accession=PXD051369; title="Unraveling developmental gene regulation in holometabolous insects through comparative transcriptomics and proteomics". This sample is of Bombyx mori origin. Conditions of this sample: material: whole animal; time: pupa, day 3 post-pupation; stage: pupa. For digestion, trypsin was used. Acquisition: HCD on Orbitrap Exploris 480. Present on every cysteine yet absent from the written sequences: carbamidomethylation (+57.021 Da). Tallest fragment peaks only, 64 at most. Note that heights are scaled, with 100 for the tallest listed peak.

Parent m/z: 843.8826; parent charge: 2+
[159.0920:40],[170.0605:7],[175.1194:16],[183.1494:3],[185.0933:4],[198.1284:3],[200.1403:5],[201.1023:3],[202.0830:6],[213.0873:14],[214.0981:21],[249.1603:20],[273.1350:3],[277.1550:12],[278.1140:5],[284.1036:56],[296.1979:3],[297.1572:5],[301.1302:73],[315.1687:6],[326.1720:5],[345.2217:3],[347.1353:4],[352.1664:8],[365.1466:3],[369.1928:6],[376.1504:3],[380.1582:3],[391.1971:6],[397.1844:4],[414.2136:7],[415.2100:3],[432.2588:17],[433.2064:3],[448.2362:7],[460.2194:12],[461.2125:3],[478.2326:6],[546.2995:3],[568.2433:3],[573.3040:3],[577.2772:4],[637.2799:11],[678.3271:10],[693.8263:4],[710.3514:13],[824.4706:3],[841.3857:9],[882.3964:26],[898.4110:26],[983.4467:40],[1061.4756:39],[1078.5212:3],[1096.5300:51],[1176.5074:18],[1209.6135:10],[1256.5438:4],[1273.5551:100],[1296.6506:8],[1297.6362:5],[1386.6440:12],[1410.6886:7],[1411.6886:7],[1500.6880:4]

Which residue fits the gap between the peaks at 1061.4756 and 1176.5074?
The distance between the peaks is 115.0318, which fits the residue mass of aspartate (D), 115.0269.

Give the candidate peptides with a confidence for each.
WNLPDYGYTECLR 0.99

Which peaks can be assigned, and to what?
175.1194	y1
448.2362	y3
577.2772	y4
678.3271	y5
841.3857	y6
898.4110	y7
1061.4756	y8
1176.5074	y9
1273.5551	y10
637.2799	y10^2
1386.6440	y11
693.8263	y11^2
1500.6880	y12
301.1302	b2
414.2136	b3
1256.5438	y10-17
284.1036	b2-17
397.1844	b3-17
273.1350	a2
185.0933	internal PD-28
213.0873	internal PD
326.1720	internal LPD
376.1504	internal PDY
159.0920	imm. W
Probably co-isolated: LYNSILTGDYDSAVR, 2+, precursor 843.91. Ions: b2 277.1550, b3 391.1971, y4 432.2588, b4 478.2326, y6 710.3514, y8 882.3964, y9 983.4467, y10 1096.5300, y11 1209.6135, y12 1296.6506, y13 1410.6886